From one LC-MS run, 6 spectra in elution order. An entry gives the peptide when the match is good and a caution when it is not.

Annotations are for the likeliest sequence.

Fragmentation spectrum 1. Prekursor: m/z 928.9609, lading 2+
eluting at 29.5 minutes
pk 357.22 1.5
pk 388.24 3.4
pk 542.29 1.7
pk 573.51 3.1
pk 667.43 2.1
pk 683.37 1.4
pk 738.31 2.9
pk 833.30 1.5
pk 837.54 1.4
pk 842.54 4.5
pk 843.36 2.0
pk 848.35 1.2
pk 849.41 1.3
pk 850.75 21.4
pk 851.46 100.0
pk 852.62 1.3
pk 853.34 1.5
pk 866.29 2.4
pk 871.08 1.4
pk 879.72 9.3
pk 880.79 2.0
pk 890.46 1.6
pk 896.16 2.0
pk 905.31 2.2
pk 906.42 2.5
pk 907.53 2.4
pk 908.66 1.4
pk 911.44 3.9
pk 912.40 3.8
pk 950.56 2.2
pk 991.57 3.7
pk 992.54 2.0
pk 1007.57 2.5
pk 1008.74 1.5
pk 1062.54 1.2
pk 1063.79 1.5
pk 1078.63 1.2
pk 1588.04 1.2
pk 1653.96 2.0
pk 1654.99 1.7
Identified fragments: none made
ID: unknown

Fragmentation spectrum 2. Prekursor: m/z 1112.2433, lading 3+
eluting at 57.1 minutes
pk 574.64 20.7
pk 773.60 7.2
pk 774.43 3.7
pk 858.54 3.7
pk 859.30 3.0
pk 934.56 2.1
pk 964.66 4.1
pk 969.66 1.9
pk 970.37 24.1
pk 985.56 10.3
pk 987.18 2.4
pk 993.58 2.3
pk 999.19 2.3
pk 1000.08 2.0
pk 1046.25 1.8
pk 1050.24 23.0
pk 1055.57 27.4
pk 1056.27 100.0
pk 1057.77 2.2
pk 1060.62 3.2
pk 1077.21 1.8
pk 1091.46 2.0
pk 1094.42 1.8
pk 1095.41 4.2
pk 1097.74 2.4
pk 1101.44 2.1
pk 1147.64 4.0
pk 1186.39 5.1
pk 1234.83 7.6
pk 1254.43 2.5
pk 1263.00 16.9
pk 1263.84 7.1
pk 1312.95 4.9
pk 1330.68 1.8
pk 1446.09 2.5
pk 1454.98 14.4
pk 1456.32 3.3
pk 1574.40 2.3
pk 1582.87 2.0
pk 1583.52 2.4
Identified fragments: y_34+++ at 1055.57, y_12++ at 574.64, y_27++ at 1263.00, y_16++ at 773.60, y_12 at 1147.64, y_18++ at 858.54, y_32+++ at 999.19, y_10 at 934.56
ID: GLP[Oxidation]GSP[Oxidation]GNVGPSGKEGPVGLP[Oxidation]GIDGRP[Oxidation]GPIGPAGPR
Confidence in the match: speculative, 10%
Other candidates: GLP[Oxidation]GSPGNVGPSGKEGP[Oxidation]VGLP[Oxidation]GIDGRP[Oxidation]GPIGPAGPR (speculative, 10%); GLPGSP[Oxidation]GNVGPSGKEGP[Oxidation]VGLP[Oxidation]GIDGRP[Oxidation]GPIGPAGPR (speculative, 10%)
These differ only in where the modification sits.

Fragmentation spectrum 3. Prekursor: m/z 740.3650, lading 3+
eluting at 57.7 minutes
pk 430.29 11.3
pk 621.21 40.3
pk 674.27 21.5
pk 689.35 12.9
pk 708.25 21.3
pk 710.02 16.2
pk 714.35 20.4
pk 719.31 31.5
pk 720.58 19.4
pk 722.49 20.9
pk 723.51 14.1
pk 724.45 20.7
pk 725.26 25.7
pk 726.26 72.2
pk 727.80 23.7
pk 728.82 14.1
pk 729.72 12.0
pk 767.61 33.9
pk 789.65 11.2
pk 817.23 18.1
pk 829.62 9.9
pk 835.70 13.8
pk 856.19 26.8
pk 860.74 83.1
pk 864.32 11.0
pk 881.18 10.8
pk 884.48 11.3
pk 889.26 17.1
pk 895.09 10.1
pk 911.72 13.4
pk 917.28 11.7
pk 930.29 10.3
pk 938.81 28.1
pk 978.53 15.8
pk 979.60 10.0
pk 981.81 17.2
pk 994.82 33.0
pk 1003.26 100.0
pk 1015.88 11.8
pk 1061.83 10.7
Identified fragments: y_16++ at 1003.26, y_12++ at 767.61, y_15++ at 938.81, y_13++ at 817.23, y_5 at 689.35, b_8-H2O at 884.48, y_14++ at 881.18, b_15++ at 895.09
ID: TLEDQVSELKSK[Carbamyl]EEEQQR
Confidence in the match: tentative, 50%
Other candidates: TLEDQVSELK[Carbamyl]SKEEEQQR (speculative, 30%)
These differ only in where the modification sits.

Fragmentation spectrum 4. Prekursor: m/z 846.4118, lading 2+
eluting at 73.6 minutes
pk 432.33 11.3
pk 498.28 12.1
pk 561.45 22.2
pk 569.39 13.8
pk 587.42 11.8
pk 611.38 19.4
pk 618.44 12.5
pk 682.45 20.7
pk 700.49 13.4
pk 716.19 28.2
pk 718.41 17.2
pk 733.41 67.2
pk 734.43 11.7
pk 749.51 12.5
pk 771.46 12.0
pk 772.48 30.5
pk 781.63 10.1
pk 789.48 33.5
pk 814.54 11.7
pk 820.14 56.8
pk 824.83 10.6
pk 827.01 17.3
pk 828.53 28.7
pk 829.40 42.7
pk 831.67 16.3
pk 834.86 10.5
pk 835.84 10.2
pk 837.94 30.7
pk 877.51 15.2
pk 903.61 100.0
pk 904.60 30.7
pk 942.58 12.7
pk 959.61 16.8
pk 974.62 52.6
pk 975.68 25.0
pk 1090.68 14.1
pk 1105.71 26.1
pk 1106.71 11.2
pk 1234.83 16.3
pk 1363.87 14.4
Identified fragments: y_8 at 903.61, y_6 at 733.41, y_9 at 974.62, b_7 at 789.48, y_8 isotope at 904.60, b_7-NH3 at 772.48, b_8-H2O or y_7-H2O at 828.53, y_10 at 1105.71, y_9 isotope at 975.68, y_12++ at 682.45, b_6 at 718.41, b_9 at 959.61, y_11 at 1234.83, y_12 at 1363.87, b_5-H2O at 569.39, b_6-H2O at 700.49, b_9-NH3 at 942.58, y_5 at 618.44, b_7-H2O at 771.46, b_5 at 587.42, y_6 isotope at 734.43, y_4 at 432.33, y_10 isotope at 1106.71
ID: NLTEEMAGLDE[Carbamidomethyl]TIAK
Confidence in the match: tentative, 40%
Other candidates: NLTEEMAGLD[Carbamidomethyl]ETIAK (speculative, 35%)
These differ only in where the modification sits.

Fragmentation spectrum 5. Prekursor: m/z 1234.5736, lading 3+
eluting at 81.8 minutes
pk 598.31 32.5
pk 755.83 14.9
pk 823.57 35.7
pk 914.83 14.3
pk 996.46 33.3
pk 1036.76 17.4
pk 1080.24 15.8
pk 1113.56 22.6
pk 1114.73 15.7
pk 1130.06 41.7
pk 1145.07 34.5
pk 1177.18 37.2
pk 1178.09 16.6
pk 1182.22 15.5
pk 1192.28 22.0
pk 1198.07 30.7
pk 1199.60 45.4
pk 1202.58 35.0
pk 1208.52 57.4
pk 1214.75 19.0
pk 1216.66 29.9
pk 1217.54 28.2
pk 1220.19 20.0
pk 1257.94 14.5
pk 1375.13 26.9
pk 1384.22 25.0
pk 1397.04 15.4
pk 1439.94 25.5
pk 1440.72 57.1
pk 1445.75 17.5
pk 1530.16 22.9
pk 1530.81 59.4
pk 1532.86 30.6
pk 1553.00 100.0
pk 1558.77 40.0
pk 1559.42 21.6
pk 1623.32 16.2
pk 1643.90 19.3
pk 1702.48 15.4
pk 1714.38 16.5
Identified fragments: b_33++ at 1553.00, y_31++ at 1558.77, y_7 at 823.57, y_5 at 598.31, b_31++ at 1439.94, y_30++ at 1530.16, y_23++ at 1214.75, y_27++ at 1397.04
ID: TGDSGPAGP[Oxidation]PGPP[Oxidation]GPP[Oxidation]GPP[Oxidation]GPPSGGYDFSFLPQPPQEK
Confidence in the match: speculative, 10%
Other candidates: TGDSGPAGPP[Oxidation]GP[Oxidation]PGPP[Oxidation]GPP[Oxidation]GPPSGGYDFSFLPQPPQEK (speculative, 10%); TGDSGPAGP[Oxidation]P[Oxidation]GPPGPP[Oxidation]GPP[Oxidation]GPPSGGYDFSFLPQPPQEK (speculative, 10%); TGDSGPAGPPGP[Oxidation]P[Oxidation]GPP[Oxidation]GPP[Oxidation]GPPSGGYDFSFLPQPPQEK (speculative, 5%)
These differ only in where the modification sits.

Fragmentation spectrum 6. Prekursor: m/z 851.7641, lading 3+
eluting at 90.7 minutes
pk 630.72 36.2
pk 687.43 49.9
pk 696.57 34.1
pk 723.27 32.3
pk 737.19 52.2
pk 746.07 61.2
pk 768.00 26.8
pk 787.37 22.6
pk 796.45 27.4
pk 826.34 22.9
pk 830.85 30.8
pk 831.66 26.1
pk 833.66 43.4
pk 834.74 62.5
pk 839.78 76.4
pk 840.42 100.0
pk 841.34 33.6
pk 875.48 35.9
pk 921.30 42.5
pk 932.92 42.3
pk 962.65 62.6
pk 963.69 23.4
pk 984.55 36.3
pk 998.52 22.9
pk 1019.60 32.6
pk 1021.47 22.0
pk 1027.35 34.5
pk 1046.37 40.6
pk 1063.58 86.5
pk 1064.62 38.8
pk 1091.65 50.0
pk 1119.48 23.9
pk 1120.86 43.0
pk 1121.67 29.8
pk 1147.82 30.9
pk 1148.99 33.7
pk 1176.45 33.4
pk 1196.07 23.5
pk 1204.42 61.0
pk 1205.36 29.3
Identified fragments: none made
ID: not identified

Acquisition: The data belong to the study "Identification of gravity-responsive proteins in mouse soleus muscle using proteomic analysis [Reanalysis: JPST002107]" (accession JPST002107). Species sampled: Mus musculus. Soleus muscle proteins, apparently split into soluble and insoluble fractions, tryptic digestion, LC-MS/MS data-dependent acquisition on LTQ Orbitrap Elite; Mascot search against UniProt, 1% FDR; label-free quantification in Progenesis. Cleavage enzyme: trypsin. For these measurements the instrument was LTQ Orbitrap Elite. Fragments were measured at unit resolution, so match them within 0.5 m/z.